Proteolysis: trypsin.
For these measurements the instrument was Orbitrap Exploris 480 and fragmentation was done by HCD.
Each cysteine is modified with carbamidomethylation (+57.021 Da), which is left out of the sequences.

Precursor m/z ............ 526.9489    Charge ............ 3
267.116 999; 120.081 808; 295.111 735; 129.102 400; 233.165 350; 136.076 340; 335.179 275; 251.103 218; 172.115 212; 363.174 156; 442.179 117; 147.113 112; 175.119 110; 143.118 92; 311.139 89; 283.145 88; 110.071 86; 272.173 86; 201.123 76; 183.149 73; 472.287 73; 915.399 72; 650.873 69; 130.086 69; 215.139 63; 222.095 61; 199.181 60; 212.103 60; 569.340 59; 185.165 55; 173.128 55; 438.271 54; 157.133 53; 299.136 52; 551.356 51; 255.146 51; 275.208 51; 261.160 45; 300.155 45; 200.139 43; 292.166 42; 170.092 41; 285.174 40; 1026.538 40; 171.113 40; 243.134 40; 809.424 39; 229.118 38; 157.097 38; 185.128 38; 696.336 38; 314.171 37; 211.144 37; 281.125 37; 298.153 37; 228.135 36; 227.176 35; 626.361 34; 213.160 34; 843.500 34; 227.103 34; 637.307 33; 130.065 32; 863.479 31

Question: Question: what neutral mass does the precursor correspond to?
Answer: Neutral mass: 1577.825 Da; formula: (m/z − 1.00728) × 3.

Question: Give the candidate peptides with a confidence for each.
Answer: DYGRFFELLYKK (firm)

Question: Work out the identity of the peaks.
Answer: 120.08 imm(F), 129.10 y1-H2O, 136.08 imm(Y), 251.10 a2, 147.11 y1, 311.14 b5-H2O++, 915.40 b7, 650.87 y10++, 130.09 y1-NH3, 438.27 y3, 551.36 y4, 275.21 y2

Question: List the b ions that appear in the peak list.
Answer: b7.

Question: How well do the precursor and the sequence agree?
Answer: The theoretical value, m/z 526.9487, yields a relative error of +0.4 ppm.

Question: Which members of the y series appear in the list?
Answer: y1, y2, y3, y4 and y10.